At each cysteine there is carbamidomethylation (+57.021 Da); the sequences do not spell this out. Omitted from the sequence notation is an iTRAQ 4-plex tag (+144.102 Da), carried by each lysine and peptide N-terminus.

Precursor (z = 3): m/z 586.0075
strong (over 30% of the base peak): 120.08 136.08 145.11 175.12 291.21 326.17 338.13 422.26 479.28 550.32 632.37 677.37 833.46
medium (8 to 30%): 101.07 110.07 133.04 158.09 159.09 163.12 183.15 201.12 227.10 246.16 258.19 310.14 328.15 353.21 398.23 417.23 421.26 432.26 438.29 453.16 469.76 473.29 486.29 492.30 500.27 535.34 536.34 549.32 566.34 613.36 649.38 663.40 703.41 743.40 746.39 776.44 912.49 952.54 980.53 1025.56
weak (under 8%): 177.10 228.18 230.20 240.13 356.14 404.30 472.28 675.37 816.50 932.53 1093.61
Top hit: LYAGQVGFLIAGMK
Confidence: 99%
Other contenders: none in contention
Modified residues: only the fixed ones | Formula: C77[13C]6H134N18[15N]2O19S | Theoretical neutral mass: 1754.9997 Da | Explained intensity: 54% | Protein match: Translation factor Guf1, mitochondrial (Guf1, Q8C3X4) | Residues: 295-308 | Measured neutral mass: 1755.001 Da | Stretches of unproven order: none
Explained peaks:
101.07  imm(Q)
120.08  imm(F)
136.08  imm(Y)
145.11  intact tag
230.20  a1
258.19  b1
291.21  y1
421.26  b2
422.26  y2
479.28  y3
492.30  b3
549.32  b4
550.32  y4
649.38  a5
663.40  y5
677.37  b5
776.44  b6
833.46  b7
952.54  a8
980.53  b8
1093.61  b9

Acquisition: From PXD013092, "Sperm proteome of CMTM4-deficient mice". In terms of species, the sample is from Mus musculus. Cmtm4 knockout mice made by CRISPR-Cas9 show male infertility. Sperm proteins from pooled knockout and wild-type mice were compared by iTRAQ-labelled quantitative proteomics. Recorded for this sample: material: sperm; itraq mix: Cmtm4 knockout and wild type. Proteins were digested with trypsin. Data acquired on Q Exactive.